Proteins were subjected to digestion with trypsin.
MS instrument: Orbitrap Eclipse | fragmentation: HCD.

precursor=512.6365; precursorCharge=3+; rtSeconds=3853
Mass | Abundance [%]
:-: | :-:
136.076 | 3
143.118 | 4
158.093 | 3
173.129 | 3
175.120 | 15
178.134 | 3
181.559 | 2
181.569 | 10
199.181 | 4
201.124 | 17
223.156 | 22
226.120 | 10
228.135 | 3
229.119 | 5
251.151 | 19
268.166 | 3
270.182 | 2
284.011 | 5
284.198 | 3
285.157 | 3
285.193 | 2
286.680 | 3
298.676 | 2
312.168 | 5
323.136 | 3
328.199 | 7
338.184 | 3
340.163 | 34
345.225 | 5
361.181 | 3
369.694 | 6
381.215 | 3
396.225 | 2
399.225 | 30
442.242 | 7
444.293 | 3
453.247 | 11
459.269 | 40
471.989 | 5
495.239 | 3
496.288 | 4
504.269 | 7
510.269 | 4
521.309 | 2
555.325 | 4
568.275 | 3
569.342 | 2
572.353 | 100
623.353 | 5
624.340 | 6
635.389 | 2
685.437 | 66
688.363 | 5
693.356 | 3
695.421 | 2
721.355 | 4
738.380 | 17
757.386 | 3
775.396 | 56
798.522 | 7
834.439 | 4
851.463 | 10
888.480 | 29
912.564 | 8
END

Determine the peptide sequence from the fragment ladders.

The precursor's neutral mass is 1534.888 Da, given m/z 512.6365 and charge 3+.

y ions read from the C-terminal end; the starting point is water plus a proton (19.018):
y1 175.120: +156.102 = R
y(n) 345.225: +170.105 = a gap that could be A + V, or G + L/I
y(n) 459.269: +114.044 = N
y(n) 572.353: +113.084 = L/I
y(n) 685.437: +113.084 = L/I
y(n) 798.522: +113.085 = L/I
y(n) 912.564: +114.042 = N
Step from the final y ion to the whole peptide (MH+): 623.33 = a gap, not read here

b series, read from the N-terminus, starting from a proton (1.007):
b2 229.119: +228.112 = a gap that could be D + L/I, or E + V, or M + P
b(n) 399.225: +170.106 = a gap that could be A + V, or G + L/I
b(n) 624.340: +225.115 = a gap that could be P + Q
b(n) 738.380: +114.040 = N
b(n) 851.463: +113.083 = L/I

That gives [gap 228.112][gap 170.106][gap 225.115]NLLLN[gap 170.105]R; these steps do not settle the rest. L stands for leucine or isoleucine, which have the same mass.

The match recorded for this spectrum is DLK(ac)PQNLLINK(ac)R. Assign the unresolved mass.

228.112: DL, 228.111 by calculation
170.106: K(ac), 170.106 by calculation
225.115: PQ, 225.111 by calculation
170.105: K(ac), 170.106 by calculation
The peptide's calculated mass is 1534.883 Da.

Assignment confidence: 0.90
Ions assigned: 175.120 y1, 345.225 y2, 459.269 y3, 572.353 y4, 286.680 y4++, 685.437 y5, 798.522 y6, 912.564 y7, 569.342 y9++, 229.119 b2, 399.225 b3, 624.340 b5, 738.380 b6, 369.694 b6++, 851.463 b7, 158.093 y1-NH3, 328.199 y2-NH3, 442.242 y3-NH3, 555.325 y4-NH3, 381.215 b3-H2O, 721.355 b6-NH3, 361.181 b6-NH3++, 834.439 b7-NH3, 201.124 a2, 226.120 internal PQ, 228.135 internal NL, 268.166 internal K(ac)P, 284.198 internal LK(ac), 285.157 internal NK(ac), 340.163 internal PQN, 396.225 internal K(ac)PQ, 453.247 internal PQNL, 510.269 internal K(ac)PQN, 143.118 imm. K(ac)